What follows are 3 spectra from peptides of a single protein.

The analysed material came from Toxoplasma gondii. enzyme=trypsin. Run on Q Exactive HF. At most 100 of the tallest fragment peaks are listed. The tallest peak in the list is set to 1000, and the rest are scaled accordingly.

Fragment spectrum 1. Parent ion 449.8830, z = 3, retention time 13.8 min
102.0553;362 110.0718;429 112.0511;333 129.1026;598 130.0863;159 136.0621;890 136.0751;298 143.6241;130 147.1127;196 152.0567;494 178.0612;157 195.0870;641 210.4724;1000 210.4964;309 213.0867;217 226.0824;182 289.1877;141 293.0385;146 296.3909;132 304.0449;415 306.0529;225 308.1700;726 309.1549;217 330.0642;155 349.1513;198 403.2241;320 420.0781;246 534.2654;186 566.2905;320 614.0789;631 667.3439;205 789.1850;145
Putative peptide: GHLPEM[Oxidation]TYNAAK
Assignment confidence: 0.99
What each peak is:
m/z 147.1127: y1
m/z 289.1877: y3
m/z 403.2241: y4
m/z 566.2905: y5
m/z 667.3439: y6
m/z 195.0870: b2
m/z 308.1700: b3
m/z 534.2654: b5
m/z 129.1026: y1-H2O
m/z 130.0863: y1-NH3
m/z 349.1513: int(YNA)
m/z 102.0553: Imm-E
m/z 110.0718: Imm-H
m/z 136.0751: Imm-Y

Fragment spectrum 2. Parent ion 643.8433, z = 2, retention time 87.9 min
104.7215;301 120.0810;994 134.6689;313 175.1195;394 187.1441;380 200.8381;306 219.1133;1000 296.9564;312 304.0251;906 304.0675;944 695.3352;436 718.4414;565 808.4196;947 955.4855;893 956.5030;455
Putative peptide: FALFLEEVYR
Assignment confidence: 0.99
What each peak is:
m/z 175.1195: y1
m/z 695.3352: y5
m/z 808.4196: y6
m/z 955.4855: y7
m/z 219.1133: b2
m/z 120.0810: Imm-F

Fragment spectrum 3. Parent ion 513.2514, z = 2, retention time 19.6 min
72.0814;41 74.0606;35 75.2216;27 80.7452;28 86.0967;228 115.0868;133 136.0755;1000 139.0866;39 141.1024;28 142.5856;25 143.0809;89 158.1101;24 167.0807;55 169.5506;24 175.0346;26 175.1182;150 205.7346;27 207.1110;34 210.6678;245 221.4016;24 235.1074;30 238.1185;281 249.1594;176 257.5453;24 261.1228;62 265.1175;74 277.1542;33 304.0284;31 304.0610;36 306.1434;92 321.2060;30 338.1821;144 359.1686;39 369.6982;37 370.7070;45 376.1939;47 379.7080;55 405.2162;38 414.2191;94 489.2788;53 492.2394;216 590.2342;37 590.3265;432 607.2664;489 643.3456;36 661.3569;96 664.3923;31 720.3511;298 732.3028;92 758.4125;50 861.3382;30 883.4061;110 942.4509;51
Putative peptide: AAYLDTTDR
Assignment confidence: 0.90
What each peak is:
m/z 175.1182: y1
m/z 492.2394: y4
m/z 607.2664: y5
m/z 720.3511: y6
m/z 883.4061: y7
m/z 143.0809: b2
m/z 306.1434: b3
m/z 590.2342: y5-NH3
m/z 115.0868: a2
m/z 207.1110: int(AY-CO)
m/z 235.1074: int(AY)
m/z 249.1594: int(YL-CO)
m/z 277.1542: int(YL)
m/z 74.0606: Imm-T
m/z 86.0967: Imm-L/I
m/z 136.0755: Imm-Y

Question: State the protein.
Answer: Uncharacterized protein (TGME49_243930, S8F712).

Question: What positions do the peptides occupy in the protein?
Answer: GHLPEMTYNAAK (659-670), AAYLDTTDR (717-725), FALFLEEVYR (790-799).

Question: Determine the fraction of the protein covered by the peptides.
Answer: Coverage 3% (31/943 residues).